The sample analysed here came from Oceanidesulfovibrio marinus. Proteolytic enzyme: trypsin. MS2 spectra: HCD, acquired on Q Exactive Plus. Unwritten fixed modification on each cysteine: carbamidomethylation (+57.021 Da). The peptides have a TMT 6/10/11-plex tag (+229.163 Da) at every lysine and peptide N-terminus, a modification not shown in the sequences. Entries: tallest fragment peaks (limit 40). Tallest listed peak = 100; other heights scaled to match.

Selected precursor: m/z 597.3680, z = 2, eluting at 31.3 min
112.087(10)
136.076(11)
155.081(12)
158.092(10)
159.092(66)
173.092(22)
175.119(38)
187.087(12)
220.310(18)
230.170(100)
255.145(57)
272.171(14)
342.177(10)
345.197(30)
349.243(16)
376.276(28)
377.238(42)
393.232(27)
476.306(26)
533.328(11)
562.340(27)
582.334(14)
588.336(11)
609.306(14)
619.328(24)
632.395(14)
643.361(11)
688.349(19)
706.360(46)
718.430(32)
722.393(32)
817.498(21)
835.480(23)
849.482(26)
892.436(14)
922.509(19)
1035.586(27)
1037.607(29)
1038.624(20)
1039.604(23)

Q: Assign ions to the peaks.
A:
230.170 → tag ion
377.238 → b1
718.430 → y5
376.276 → y1
562.340 → y3
476.306 → b2
817.498 → y6
349.243 → a1
632.395 → b4
533.328 → b3

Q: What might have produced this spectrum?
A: FVGVGEK
Conf.: 0.99
Runners-up: -
Looks chimeric with: DYTLLSPR (2+), giving y1 175.119, y2 272.171, b3 609.306, b4 722.393, b5 835.480, y7 849.482, b6 922.509